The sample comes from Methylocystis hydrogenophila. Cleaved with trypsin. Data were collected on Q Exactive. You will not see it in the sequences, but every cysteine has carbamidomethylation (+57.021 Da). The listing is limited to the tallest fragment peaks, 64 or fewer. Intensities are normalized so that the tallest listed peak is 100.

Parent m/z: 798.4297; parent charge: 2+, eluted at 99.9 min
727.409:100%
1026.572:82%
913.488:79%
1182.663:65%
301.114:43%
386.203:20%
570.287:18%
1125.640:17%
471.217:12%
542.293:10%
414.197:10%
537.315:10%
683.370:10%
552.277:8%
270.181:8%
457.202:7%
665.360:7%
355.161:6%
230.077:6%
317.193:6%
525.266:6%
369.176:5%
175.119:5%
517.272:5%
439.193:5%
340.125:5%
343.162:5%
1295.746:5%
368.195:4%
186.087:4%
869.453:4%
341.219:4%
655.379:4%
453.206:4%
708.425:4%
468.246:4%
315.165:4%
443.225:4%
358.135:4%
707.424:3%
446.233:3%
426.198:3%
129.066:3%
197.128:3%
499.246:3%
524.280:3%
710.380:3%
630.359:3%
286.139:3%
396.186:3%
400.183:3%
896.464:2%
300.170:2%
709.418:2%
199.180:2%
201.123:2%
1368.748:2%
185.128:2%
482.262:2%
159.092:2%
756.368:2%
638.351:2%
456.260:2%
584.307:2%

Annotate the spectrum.
175.119 y(1), 317.193 y(3), 446.233 y(4), 517.272 y(5), 630.359 y(6), 727.409 y(7), 913.488 y(8), 1026.572 y(9), 1125.640 y(10), 1182.663 y(11), 1295.746 y(12), 129.066 b(2), 186.087 b(3), 301.114 b(4), 414.197 b(5), 471.217 b(6), 570.287 b(7), 683.370 b(8), 869.453 b(9), 300.170 y(3)-NH3, 710.380 y(7)-NH3, 896.464 y(8)-NH3, 396.186 b(5)-H2O, 453.206 b(6)-H2O, 552.277 b(7)-H2O, 665.360 b(8)-H2O, 386.203 a(5), 443.225 a(6), 542.293 a(7), 655.379 a(8), 185.128 IA internal, 230.077 GGD internal, 270.181 IGV internal, 286.139 GDI internal, 343.162 GGDI internal, 456.260 GVLW internal, 482.262 PIAEA internal, 159.092 Imm-W

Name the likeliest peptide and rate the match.
AGGDIGVLWPIAEAAR (prob. 99%)